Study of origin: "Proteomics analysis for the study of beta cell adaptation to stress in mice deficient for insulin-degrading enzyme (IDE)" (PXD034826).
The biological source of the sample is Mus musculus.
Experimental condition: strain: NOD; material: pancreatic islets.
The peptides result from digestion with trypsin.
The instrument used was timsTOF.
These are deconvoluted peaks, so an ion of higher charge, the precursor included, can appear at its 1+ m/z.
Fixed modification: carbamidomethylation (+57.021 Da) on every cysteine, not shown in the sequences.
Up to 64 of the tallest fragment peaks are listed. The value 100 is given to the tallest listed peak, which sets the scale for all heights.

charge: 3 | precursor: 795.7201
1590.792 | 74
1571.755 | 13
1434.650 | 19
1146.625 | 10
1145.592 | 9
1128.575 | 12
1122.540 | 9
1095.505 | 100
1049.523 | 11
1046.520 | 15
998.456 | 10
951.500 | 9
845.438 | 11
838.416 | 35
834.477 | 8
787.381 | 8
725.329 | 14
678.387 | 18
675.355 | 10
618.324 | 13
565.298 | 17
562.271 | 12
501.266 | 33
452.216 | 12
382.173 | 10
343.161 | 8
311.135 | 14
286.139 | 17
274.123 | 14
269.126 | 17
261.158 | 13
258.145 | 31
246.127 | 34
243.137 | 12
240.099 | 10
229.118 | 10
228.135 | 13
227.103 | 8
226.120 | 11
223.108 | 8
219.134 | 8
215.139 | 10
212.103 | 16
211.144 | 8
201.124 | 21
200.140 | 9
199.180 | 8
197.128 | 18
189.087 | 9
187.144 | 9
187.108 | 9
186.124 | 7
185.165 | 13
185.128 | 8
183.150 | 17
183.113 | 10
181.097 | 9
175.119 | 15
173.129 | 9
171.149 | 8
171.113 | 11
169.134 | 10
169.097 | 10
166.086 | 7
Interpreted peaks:
175.119 → y1
226.120 → PAG internal
246.127 → a2
258.145 → ISG internal
269.126 → PNG internal
274.123 → b2
452.216 → PPAGE internal
562.271 → y5
565.298 → PPAGEI internal
675.355 → y6
725.329 → b7
838.416 → b8
951.500 → b9
998.456 → y8
1095.505 → y9
1434.650 → y13
Sequence: CLPPAGEILPNGAPCYISGWGR
Match confidence: 90%
Elemental formula: C106H161N29O30S2
Error: -0.9 ppm
Matched intensity: 37%
Backbone bonds with an ion: 9 of 21
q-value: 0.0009
Observed mass: 2384.138 Da